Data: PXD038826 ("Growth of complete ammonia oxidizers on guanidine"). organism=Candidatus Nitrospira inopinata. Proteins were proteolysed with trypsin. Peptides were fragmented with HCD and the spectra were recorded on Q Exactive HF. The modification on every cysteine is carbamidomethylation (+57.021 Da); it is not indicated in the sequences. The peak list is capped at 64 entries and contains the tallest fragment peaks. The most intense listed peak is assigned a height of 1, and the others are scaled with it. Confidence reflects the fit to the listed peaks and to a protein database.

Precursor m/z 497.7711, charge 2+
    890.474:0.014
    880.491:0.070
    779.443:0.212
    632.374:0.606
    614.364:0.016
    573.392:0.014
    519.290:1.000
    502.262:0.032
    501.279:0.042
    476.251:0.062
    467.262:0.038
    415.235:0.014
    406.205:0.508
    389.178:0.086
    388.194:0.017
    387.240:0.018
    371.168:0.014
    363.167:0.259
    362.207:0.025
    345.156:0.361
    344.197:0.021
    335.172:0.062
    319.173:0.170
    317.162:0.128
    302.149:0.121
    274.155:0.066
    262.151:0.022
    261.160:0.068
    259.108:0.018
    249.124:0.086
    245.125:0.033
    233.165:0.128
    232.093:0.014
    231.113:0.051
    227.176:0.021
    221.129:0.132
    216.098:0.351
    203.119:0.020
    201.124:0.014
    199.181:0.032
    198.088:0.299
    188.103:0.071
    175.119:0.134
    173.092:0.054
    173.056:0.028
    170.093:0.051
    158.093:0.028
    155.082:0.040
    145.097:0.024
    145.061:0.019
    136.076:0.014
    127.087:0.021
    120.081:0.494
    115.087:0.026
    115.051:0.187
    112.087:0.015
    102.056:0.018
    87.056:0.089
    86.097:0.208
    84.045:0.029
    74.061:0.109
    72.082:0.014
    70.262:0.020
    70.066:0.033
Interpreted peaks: none made
Candidate: no reliable match
Neutral mass: 993.528 Da